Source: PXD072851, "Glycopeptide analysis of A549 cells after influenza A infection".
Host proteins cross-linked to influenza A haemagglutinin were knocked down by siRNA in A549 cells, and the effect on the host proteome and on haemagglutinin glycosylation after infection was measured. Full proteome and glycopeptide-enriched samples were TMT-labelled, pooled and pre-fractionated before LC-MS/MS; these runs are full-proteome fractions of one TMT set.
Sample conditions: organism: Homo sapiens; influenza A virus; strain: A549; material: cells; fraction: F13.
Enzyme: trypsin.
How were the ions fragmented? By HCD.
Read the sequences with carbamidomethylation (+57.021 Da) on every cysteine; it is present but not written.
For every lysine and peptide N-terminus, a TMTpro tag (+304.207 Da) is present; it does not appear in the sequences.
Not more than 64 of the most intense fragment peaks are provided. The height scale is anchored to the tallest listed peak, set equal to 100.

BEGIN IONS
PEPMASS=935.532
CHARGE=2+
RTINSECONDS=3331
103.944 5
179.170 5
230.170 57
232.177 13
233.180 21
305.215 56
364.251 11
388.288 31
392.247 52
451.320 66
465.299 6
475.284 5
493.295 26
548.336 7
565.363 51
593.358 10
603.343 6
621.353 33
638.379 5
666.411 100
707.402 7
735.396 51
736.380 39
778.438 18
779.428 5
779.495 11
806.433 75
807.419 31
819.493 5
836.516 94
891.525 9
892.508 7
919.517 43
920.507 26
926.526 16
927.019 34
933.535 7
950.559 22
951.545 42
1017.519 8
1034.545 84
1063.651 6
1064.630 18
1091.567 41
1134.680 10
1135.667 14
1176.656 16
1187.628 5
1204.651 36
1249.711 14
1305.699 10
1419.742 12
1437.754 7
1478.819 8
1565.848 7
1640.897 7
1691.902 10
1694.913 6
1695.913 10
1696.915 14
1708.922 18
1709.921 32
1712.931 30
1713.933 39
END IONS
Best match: STQNAIDGITNK
Certainty: low
Alternative assignments: STQNALDGITNK - low
The sequence fits with Ile and with Leu.
Observed mass: 1869.049 Da
Fragment matches (top candidate):
666.411	y3
836.516	y5
1034.545	b7
806.433	b5
451.320	y1
305.215	tag ion
392.247	b1
565.363	y2
735.396	b4
919.517	b6
951.545	y6
1091.567	b8
1204.651	b9
927.019	precursor-NH3++
621.353	b3
493.295	b2
1064.630	y7
778.438	a5
1176.656	a9
926.526	precursor-H2O++
1135.667	y8
1249.711	y9
1419.742	b11
779.495	y4
364.251	a1
593.358	a3
1305.699	b10
891.525	a6
1017.519	b7-NH3
1478.819	y11
933.535	y6-H2O
707.402	a4
548.336	y2-NH3
465.299	a2
603.343	b3-H2O
475.284	b2-H2O
819.493	y5-NH3
1187.628	b9-NH3